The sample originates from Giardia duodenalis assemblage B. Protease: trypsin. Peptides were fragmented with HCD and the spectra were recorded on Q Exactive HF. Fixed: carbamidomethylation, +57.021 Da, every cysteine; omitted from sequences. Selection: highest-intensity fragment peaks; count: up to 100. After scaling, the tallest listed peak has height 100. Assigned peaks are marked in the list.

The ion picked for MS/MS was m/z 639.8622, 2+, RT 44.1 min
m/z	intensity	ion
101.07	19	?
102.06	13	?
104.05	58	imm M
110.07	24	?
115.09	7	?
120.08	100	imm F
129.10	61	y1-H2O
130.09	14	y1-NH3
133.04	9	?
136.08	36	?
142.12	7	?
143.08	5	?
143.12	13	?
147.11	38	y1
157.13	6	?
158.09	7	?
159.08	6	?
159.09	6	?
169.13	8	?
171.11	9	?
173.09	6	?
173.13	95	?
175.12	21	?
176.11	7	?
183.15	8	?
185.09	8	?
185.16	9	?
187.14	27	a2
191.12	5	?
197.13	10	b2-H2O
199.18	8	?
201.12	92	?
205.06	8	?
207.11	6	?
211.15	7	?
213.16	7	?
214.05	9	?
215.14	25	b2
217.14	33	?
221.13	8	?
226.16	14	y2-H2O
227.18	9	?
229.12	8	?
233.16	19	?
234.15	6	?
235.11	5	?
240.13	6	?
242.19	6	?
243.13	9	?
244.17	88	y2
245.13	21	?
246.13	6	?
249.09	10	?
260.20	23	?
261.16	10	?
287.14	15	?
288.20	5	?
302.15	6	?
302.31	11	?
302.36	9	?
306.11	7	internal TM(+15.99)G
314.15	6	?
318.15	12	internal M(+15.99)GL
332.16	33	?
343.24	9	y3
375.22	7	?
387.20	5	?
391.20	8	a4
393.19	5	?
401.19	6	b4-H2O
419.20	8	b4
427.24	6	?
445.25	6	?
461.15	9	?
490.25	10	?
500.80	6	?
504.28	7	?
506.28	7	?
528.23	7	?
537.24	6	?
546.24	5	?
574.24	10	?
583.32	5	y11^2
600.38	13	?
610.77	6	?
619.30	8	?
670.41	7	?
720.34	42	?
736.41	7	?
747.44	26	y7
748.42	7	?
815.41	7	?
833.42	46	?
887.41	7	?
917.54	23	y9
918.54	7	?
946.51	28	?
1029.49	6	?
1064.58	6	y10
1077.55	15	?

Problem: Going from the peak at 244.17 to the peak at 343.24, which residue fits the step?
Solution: gap=99.07; residue=valine (V); residue mass=99.07

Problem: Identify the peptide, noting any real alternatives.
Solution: ITM(+15.99)GLFGSIVPK
Confidence: 0.99
Further peaks fit a co-eluting peptide: SLMLLTEDDLK (2+), giving b2 201.12, y2 260.20, b3 332.16, y3 375.22, b4 445.25, y4 490.25, y5 619.30, y6 720.34, y7 833.42, y8 946.51, y9 1077.55